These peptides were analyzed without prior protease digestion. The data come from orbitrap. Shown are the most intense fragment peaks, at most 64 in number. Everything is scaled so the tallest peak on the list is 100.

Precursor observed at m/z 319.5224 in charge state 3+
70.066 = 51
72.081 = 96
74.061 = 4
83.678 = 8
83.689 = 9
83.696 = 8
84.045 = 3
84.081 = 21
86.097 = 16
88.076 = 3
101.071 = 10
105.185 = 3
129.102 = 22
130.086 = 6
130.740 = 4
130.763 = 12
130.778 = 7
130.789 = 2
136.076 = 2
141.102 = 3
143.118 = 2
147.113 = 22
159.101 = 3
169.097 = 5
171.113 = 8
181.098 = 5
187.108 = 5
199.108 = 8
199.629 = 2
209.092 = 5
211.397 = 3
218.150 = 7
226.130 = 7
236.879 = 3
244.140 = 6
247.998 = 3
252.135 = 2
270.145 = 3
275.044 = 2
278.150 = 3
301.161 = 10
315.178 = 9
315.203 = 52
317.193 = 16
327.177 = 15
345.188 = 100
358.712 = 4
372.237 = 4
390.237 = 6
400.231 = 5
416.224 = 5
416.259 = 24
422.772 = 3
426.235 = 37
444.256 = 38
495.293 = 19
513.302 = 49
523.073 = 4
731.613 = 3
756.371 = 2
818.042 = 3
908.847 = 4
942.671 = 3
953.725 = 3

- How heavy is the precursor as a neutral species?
  It comes to 955.545 Da, via (m/z − 1.00728) × 3.

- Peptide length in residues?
  Residues: 9.

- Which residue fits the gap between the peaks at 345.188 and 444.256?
  Subtraction gives 99.068, which matches the residue mass of valine (V) (99.068).

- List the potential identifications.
  RSTVPTPAK
How sure: 0.99

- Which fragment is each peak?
  70.066,P immonium
72.081,V immonium
74.061,y(1)++
84.081,K-NH3 immonium
129.102,y(1)-H2O+
130.086,y(1)-NH3+
141.102,internal PA-CO
147.113,y(1)+
169.097,internal PA
171.113,internal PT-CO
181.098,internal PT-H2O
199.108,internal PT
218.150,y(2)+
226.130,b(2)-H2O+
244.140,b(2)+
252.135,internal TPA-H2O
270.145,internal TPA
315.203,y(3)+
317.193,a(3)+
327.177,b(3)-H2O+
345.188,b(3)+
416.259,a(4)+
444.256,b(4)+
495.293,y(5)-H2O+
513.302,y(5)+

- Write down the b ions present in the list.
  b2, b3 and b4.

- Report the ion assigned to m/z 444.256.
  The peak at m/z 444.256 belongs to b(4)+, i.e. the first 4 residues (RSTV), charge 1+.